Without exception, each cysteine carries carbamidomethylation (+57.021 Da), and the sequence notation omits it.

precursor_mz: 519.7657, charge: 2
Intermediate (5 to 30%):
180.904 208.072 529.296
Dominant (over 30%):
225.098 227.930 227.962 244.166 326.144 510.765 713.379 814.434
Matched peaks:
225.098	b2
244.166	y2
326.144	b3
510.765	parent-H2O(2+)
529.296	y5
713.379	y7
814.434	y8
Proposed peptide: SHTPSPTSPK, good
Modified residues: none
Formula: C44H71N13O16
Calculated monoisotopic mass: 1037.5142 Da
Mass error: +2.6 ppm
Share of listed intensity explained: 65%
Bond coverage: 4 of 9
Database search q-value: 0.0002
Precursor neutral mass: 1037.517 Da
Residues the ladder does not order: S1-H2, P4-S5, P6-S8, P9-K10

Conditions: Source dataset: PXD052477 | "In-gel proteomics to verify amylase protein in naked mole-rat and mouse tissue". Species in the dataset: Mus musculus and Heterocephalus glaber. Experimental condition: extract: in-gel tryptic digest. The peptides result from digestion with trypsin. The instrument in this experiment was Orbitrap Exploris 480; ions were fragmented by HCD.